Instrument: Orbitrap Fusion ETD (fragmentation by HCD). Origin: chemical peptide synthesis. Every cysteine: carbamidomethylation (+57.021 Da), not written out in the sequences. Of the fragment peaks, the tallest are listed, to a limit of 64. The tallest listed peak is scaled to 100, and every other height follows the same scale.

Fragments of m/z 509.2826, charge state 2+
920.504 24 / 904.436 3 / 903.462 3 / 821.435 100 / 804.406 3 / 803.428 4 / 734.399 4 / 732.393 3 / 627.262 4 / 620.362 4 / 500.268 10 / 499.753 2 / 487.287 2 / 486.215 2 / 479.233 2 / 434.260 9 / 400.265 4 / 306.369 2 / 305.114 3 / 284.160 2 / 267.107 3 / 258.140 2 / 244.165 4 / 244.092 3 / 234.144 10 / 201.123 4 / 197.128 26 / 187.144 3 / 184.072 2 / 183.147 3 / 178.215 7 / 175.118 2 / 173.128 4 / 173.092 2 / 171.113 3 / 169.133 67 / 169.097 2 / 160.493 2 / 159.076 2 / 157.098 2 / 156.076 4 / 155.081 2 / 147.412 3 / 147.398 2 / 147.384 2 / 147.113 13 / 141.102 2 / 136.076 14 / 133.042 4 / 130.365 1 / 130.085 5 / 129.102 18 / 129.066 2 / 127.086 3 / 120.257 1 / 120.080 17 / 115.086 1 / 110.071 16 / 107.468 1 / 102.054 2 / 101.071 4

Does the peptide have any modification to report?
No modification to report.

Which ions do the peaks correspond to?
147.113 is y(1) +K, 234.144 is y(2) +S, 434.260 is y(4) +SL, 620.362 is y(6) +SV, 734.399 is y(7) +N, 821.435 is y(8) +S, 920.504 is y(9) +V, 197.128 is b(2) +PV, 284.160 is b(3) +S, 129.102 is y(1)-H2O, 130.085 is y(1)-NH3, 803.428 is y(8)-H2O, 804.406 is y(8)-NH3, 169.133 is a(2), 173.128 is int(SL-CO), 201.123 is int(SL)

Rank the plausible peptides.
PVSNSVSLSK
Assignment confidence: 99%
Competing matches: none

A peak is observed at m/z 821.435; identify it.
m/z 821.435 corresponds to y(8), i.e. the last 8 residues (SNSVSLSK), charge 1+.

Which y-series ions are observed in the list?
y1, y2, y4, y6, y7, y8 and y9.

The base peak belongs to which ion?
The peak at m/z 821.435 is assigned to y(8), which represents the last 8 residues (SNSVSLSK), charge 1+.